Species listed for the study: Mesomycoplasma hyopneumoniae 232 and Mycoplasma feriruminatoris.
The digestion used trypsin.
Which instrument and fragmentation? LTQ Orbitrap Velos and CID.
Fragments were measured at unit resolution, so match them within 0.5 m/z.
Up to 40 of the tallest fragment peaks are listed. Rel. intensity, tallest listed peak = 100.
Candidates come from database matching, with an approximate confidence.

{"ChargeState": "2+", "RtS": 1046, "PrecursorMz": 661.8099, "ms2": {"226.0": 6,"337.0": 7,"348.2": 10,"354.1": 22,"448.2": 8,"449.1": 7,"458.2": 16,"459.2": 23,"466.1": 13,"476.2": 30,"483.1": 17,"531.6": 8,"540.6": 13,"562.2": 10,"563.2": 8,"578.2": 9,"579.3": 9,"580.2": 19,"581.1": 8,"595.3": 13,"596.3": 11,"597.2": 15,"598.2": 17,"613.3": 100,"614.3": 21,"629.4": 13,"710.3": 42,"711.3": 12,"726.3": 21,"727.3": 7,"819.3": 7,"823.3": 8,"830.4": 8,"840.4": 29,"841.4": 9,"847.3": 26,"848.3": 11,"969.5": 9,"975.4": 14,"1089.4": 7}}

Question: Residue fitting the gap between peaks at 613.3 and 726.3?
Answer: The match is leucine or isoleucine (L/I): gap 113.0, residue mass 113.1.

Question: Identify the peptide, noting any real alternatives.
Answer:
1. [-17.0265]-QNQENIHQNSK (0.99)

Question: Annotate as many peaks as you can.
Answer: y5+ = 613.3, b6+ = 710.3, y4+ = 476.2, y7+ = 840.4, b7+ = 847.3, y4-NH3+ = 459.2, b3+ = 354.1, y5+ M+1 = 614.3, y6+ = 726.3, b5-NH3+ = 580.2, b4+ = 483.1, y4-H2O+ = 458.2, b5+ = 597.2, b8+ = 975.4, b4-NH3+ = 466.1, y5-H2O+ = 595.3, b6+ M+1 = 711.3, b7+ M+1 = 848.3, y3+ = 348.2, b5-H2O+ = 579.3, y7+ M+1 = 841.4, y8+ = 969.5, y7-NH3+ = 823.3, b5-NH3+ M+1 = 581.1, b7-NH3+ = 830.4, y6+ M+1 = 727.3, a7+ = 819.3, b9+ = 1089.4, b3-NH3+ = 337.0, b2+ = 226.0

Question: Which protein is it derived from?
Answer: Small ribosomal subunit protein bS6 (rpsF, Q600Z6, Mesomycoplasma hyopneumoniae), residues 190 to 200.

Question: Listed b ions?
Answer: b2, b3, b4, b5, b6, b7, b8 and b9.

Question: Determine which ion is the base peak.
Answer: For m/z 613.3, the assignment is y5+: the last 5 residues (HQNSK), charge 1+.